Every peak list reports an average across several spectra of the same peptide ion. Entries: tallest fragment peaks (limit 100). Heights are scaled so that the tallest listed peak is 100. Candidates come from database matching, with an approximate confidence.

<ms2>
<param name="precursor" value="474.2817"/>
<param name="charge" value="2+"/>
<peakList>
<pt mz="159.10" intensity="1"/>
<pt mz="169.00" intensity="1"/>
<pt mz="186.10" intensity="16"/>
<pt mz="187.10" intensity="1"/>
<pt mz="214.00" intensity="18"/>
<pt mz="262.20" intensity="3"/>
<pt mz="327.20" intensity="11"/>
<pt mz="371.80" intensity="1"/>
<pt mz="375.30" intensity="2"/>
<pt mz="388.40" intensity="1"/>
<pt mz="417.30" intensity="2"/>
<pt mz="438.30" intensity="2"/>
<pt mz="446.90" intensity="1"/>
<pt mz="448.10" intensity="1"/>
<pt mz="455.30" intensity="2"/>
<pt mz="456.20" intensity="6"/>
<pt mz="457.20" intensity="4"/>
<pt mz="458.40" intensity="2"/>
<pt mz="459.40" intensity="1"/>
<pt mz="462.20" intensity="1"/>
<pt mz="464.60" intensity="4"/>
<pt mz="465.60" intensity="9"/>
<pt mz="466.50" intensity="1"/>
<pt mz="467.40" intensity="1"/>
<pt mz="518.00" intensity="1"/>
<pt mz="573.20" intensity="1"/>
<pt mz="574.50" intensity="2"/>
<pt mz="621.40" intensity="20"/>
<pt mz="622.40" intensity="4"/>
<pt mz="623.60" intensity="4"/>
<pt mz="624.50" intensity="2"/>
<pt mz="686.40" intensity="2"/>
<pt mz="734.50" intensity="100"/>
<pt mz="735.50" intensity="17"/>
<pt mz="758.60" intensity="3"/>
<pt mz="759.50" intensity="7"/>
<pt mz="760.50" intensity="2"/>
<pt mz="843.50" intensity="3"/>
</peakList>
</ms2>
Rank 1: NVLFVIDK
Estimated confidence: 99%
Modified residues: none; Molecular formula: C45H74N10O12; Bonds covered: 4 of 7; Order taken from the database: N1-V2, F4-V5, D7-K8
Labelled peaks: a2 186.10; b2 214.00; y2 262.20; b3 327.20; y3 375.30; prec-18^2 465.60; y5 621.40; y5+i 622.40; b6 686.40; y6 734.50; y6+i 735.50

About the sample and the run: The biological material was derived from Rattus norvegicus. MS/MS fragmentation: CID. Low-resolution MS/MS; allow 0.5 m/z on fragment masses.